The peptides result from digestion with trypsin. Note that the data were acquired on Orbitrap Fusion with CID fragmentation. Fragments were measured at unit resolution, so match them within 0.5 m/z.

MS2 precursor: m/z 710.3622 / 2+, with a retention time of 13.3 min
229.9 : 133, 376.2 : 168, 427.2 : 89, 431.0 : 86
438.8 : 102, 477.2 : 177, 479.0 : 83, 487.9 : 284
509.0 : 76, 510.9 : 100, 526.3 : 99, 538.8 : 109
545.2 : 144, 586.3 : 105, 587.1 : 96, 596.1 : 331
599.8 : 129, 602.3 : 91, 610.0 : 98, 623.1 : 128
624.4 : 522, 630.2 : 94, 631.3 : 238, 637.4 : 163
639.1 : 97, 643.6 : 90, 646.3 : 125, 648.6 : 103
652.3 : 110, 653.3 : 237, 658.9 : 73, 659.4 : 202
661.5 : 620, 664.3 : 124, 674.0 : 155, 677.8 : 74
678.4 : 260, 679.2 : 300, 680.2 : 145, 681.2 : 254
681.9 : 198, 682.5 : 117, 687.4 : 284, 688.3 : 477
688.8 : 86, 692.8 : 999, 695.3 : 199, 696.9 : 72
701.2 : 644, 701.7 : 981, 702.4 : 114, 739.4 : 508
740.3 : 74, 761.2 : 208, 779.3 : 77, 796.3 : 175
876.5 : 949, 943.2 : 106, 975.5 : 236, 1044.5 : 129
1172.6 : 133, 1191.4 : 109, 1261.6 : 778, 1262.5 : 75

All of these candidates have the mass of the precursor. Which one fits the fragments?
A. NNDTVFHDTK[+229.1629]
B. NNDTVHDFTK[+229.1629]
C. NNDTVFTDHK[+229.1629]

B, which is NNDTVHDFTK[+229.1629]. For the b and y ions, the match counts are 12 for A, 16 for B and 10 for C.

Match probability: 99%
Ions assigned: 376.2: y1 +K[+229.1629] | 477.2: y2 +T | 624.4: y3 +F | 739.4: y4 +D | 876.5: y5 +H | 438.8: y5++ | 975.5: y6 +V | 538.8: y7++ +T | 596.1: y8++ +D | 681.2: b6 | 796.3: b7 +D | 943.2: b8 +F | 1044.5: b9 +T | 427.2: b4-H2O | 779.3: b7-NH3 | 653.3: y9++ or a6 | 701.2: p-H2O++ | 740.3: y4 isotope